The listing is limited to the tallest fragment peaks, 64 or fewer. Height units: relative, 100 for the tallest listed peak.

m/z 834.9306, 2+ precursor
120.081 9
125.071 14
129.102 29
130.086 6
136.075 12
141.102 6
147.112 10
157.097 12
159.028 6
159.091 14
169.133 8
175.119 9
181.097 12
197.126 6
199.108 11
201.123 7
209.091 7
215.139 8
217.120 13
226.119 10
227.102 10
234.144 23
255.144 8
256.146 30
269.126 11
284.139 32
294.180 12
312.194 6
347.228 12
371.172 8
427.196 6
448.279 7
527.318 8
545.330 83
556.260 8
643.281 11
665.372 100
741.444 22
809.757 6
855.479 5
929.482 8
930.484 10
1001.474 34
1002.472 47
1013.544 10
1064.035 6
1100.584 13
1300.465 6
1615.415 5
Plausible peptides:
- VGEPWSGTNPVPTISK - confident, 99%
Molecular formula: C75H117N19O24
Backbone bonds with an ion: 10 of 15
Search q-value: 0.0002
Measured neutral mass: 1667.847 Da
Residues the ladder does not order: V1-G2, E3-W5, G7-T8, P10-V11
Annotated peaks: a(2) 129.102; y(1)-17 130.086; y(1) 147.112; b(2) 157.097; immonium W 159.091; y(2)-17 217.120; y(2) 234.144; int. PVP 294.180; y(3) 347.228; int. PWS 371.172; y(4) 448.279; y(5)-18 527.318; y(5) 545.330; int. PWSGTN 643.281; y(7) 741.444; y(8) 855.479; y(10) 1013.544; y(11) 1100.584

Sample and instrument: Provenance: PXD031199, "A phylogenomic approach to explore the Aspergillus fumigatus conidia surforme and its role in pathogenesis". Peptides were produced with trypsin as the protease. The measurements were made on Q Exactive HF.